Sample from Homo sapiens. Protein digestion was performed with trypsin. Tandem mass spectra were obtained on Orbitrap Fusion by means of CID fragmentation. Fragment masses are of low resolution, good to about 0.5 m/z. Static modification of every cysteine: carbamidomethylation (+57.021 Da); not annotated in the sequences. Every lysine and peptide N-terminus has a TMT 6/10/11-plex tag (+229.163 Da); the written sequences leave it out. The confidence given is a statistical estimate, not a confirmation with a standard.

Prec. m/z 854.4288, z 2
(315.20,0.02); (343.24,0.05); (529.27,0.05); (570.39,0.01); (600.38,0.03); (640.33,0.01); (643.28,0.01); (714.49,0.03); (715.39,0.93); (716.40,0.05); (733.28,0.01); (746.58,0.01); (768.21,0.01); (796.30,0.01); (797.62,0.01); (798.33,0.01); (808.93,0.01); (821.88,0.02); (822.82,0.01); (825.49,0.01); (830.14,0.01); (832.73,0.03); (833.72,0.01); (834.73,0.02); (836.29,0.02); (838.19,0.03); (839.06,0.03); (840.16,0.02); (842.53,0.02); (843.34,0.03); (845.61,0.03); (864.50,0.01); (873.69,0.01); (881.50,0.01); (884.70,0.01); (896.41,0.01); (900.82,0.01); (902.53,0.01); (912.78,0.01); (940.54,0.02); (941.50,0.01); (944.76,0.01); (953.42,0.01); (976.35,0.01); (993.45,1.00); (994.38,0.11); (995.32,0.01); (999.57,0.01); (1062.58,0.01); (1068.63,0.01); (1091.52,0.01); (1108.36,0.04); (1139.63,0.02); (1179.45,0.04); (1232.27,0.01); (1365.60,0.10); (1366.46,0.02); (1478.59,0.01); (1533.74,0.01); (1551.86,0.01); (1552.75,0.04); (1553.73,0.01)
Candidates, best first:
1) LWADPGAQACFSR	near certain
PTMs: only the fixed ones
Formula: C73[13C]4H115N20[15N]O21S
Share of listed intensity explained: 78%
Bond coverage: 6 of 12
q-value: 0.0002
Source protein: Guanine nucleotide-binding protein G(z) subunit alpha (GNAZ, P19086)
Location: 131-143
Neutral mass: 1706.843 Da
Peak annotations:
ion	m/z
y9	993.45
y10	1108.36
y11	1179.45
y12	1365.60
b1	343.24
b2	529.27
b3	600.38
b4	715.39
b7	940.54
b9	1139.63
precursor-18^2	845.61
b4 M+1	716.40
b7 M+1	941.50
y9 M+1	994.38
y12 M+1	1366.46